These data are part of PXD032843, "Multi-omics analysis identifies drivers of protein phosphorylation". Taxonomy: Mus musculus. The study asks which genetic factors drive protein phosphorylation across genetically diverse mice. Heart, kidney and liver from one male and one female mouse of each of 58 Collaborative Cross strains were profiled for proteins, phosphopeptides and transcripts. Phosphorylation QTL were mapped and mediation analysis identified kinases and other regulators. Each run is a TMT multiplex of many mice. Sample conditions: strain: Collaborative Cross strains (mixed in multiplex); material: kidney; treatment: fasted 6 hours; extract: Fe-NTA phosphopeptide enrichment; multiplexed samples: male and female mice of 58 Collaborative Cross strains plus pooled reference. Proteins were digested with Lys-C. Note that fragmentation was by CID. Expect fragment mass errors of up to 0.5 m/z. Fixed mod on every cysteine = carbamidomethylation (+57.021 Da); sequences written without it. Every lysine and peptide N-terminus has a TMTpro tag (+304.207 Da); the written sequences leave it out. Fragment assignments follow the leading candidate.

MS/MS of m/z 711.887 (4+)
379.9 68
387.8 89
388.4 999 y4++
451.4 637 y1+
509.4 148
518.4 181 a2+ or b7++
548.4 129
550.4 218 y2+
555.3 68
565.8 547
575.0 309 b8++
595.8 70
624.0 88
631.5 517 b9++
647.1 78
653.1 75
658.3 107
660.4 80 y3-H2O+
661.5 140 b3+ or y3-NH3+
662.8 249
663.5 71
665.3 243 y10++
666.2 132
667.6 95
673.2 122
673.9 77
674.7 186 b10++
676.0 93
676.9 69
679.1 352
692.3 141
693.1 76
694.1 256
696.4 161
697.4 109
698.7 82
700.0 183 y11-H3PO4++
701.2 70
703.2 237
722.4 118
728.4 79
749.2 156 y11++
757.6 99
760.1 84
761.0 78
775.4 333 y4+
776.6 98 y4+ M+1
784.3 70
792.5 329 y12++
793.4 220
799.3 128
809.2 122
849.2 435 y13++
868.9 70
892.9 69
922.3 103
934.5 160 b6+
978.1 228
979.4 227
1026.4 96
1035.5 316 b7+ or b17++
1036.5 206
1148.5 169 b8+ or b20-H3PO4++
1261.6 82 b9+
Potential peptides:
1) IQDTGDTILSS(+79.97)PSSVALPQVK - tentative, 60%
2) IQDTGDTILSSPSS(+79.97)VALPQVK - speculative, 20%
3) IQDTGDTILSSPS(+79.97)SVALPQVK - speculative, 15%
Source protein: Glucocorticoid receptor (Nr3c1, P06537); Precursor neutral mass: 2843.519 Da